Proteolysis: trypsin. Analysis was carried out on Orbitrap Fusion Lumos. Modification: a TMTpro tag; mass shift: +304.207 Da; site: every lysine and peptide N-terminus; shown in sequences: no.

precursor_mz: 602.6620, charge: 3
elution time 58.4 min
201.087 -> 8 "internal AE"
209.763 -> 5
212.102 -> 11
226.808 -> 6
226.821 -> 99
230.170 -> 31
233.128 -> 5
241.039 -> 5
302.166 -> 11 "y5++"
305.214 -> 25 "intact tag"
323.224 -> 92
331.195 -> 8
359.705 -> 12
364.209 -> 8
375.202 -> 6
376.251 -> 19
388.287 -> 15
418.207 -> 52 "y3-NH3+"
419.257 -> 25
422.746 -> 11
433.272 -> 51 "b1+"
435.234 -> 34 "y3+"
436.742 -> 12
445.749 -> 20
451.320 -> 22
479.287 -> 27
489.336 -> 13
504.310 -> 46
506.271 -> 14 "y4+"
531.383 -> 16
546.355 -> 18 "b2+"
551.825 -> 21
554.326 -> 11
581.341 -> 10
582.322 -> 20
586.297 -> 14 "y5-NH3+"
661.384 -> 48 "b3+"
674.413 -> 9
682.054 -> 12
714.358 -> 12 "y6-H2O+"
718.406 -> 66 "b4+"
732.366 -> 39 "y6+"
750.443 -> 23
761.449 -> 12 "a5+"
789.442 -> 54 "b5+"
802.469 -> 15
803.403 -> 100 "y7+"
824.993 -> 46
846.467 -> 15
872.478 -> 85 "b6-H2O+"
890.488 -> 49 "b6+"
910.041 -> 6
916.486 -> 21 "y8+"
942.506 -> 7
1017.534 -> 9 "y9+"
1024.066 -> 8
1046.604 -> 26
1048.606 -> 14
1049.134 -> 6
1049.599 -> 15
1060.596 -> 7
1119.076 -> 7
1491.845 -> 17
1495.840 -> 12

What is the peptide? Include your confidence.
#1 QLN(+0.98)GATIAEPAPYR - 0.99

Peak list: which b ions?
b1, b2, b3, b4, b5 and b6.

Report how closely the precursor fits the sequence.
The deviation from the calculated m/z of 602.6621 is -0.1 ppm.

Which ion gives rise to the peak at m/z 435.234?
m/z 435.234 is y3+: the last 3 residues (PYR), charge 1+.

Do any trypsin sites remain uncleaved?
Missed cleavages: none.